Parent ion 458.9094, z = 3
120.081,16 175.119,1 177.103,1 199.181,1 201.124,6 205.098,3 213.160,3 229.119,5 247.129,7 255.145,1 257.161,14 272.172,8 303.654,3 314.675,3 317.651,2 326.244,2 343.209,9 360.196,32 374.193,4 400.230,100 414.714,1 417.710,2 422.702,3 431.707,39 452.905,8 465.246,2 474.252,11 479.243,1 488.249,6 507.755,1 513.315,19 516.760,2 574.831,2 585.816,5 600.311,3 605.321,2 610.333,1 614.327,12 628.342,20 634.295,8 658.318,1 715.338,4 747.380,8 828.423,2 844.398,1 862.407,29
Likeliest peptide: FGSRDALDLGAPR, confident, 99%
Mods: none
Molecular formula: C59H95N19O19
Calculated mass: 1373.7052 Da
Backbone bonds with an ion: 9 of 12
Interpreted peaks:
immonium F	120.081
y1	175.119
a2	177.103
LD-CO internal	201.124
b2	205.098
LD internal	229.119
y2-NH3	255.145
y5++	257.161
y2	272.172
y6++	314.675
b6++	317.651
y3	343.209
b7++	374.193
y4	400.230
b8-H2O++	422.702
b8++	431.707
precursor-H2O+++	452.905
b9-H2O++	479.243
b9++	488.249
b10-H2O++	507.755
y5	513.315
b10++	516.760
y11++	585.816
y12-H2O++	605.321
y6-H2O	610.333
y12++	614.327
y6	628.342
b6	634.295
b7	747.380
b8-H2O	844.398
b8	862.407

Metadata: Sample details: run type: standard. Fragmented by HCD. The sample consists of synthetic peptides.